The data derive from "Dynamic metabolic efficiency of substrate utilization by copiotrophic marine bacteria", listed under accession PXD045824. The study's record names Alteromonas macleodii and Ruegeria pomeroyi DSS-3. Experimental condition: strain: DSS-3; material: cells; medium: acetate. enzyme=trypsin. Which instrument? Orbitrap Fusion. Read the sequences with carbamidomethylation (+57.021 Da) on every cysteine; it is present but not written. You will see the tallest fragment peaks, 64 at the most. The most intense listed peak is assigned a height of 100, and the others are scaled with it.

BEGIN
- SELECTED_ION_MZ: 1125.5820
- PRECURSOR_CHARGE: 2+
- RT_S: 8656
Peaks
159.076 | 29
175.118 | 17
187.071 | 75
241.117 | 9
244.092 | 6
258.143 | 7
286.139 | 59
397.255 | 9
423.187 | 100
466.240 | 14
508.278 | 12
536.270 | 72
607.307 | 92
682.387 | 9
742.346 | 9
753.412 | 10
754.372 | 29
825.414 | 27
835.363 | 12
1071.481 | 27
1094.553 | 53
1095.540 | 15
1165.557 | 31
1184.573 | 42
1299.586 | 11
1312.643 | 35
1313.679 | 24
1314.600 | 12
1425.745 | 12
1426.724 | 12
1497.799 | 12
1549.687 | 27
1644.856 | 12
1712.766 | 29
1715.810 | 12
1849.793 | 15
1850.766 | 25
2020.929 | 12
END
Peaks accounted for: 397.255 y3 +HLK, 682.387 y6 +GVE, 1094.553 y10, 1312.643 y12 +FA, 1425.745 y13 +L, 423.187 b4, 536.270 b5 +L, 607.307 b6 +A, 754.372 b7 +F, 825.414 b8 +A, 508.278 a5, 244.092 internal-DAG
Best hit: (-17.03)-QPVDLAFALFAPEDAGVEHLK, 90%
Modifications: cyclisation to pyroglutamate on the N-terminus; Calculated mass: 2249.1368 Da; Cleavages seen: 9 of 20; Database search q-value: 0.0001; From protein: PTS IIA-like nitrogen-regulatory protein PtsN (ptsN, Q5LWN4); Residues: 94-114; Observed mass: 2249.149 Da; Residues the ladder does not order: Q1-D4, F10-A11, P12-A15, G16-E18, H19-K21
Apparently also in the isolation window: DAVAGSNMNEGGSYGIHYSYDLGGGASFEAGYR, 3+, precursor 1124.82. Ions: 175.118 y1, 187.071 b2, 286.139 b3, 466.240 y4, 742.346 y6, 1071.481 y11, 1184.573 y12, 1299.586 y13, 1549.687 y15